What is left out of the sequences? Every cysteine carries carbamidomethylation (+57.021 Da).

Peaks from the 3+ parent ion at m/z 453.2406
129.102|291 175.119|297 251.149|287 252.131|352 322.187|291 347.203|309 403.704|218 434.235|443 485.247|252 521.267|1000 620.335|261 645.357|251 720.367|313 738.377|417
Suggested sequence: IHASISEVSSATR
Match confidence: 99%
Other candidates: none close
Molecular formula: C56H96N18O21
Theoretical neutral mass: 1356.6997 Da
Error: +0.2 ppm
Backbone bonds with an ion: 7 of 12
Measured neutral mass: 1356.700 Da
Residues whose order the peaks leave open: I1-H2, S4-E7, A11-T12
Annotated peaks: 175.12 [y1], 347.20 [y3], 434.24 [y4], 521.27 [y5], 620.34 [y6], 251.15 [b2], 322.19 [b3], 738.38 [b7], 252.13 [y5-H2O(2+)], 720.37 [b7-H2O]

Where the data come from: Conditions of this sample: material: biological traces on historical clothing; extract: SDS-PAGE single band, trypsin digest. The protease here was trypsin. MS used: Orbitrap Astral.